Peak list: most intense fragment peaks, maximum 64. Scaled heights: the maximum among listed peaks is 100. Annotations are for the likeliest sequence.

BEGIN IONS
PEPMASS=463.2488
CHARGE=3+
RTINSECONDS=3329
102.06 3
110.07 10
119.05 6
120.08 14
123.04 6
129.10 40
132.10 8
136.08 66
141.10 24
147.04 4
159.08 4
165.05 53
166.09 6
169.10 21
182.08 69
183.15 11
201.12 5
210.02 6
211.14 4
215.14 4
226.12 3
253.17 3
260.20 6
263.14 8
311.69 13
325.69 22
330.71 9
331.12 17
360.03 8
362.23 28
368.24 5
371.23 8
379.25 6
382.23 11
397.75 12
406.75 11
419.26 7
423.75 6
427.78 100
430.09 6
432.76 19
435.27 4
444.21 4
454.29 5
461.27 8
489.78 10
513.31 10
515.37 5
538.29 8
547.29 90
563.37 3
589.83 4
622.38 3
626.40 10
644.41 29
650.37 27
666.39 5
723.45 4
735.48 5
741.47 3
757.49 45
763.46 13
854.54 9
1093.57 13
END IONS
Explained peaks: [(547.29, "b11^2+"), (182.08, "y1"), (136.08, "immonium Y"), (650.37, "b6"), (325.69, "b6^2+"), (432.76, "b8^2+"), (331.12, "internal-TGGD"), (763.46, "b7"), (1093.57, "b11"), (382.23, "b7^2+"), (489.78, "b10^2+"), (110.07, "immonium H"), (513.31, "b5"), (538.29, "b11-H2O^2+"), (461.27, "b9^2+"), (423.75, "b8-H2O^2+"), (622.38, "a6"), (253.17, "b2-NH3")]
Top candidate: LRVGSHITGGDIY (prob. 99%)
Modifications: none; Calculated mass: 1386.7256 Da; Bond coverage: 8 of 12; Protein's organism: Homo sapiens; Precursor neutral mass: 1386.725 Da; Stretches of unproven order: L1-S5

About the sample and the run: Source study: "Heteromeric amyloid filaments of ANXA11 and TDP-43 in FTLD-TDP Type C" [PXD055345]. In terms of species, the sample is from Homo sapiens. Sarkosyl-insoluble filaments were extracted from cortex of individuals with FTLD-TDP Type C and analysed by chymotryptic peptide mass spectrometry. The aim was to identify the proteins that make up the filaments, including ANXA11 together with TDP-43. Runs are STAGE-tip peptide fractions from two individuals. Peptides were generated by digestion with chymotrypsin. The spectra come from Q Exactive Plus, and fragmentation was by HCD.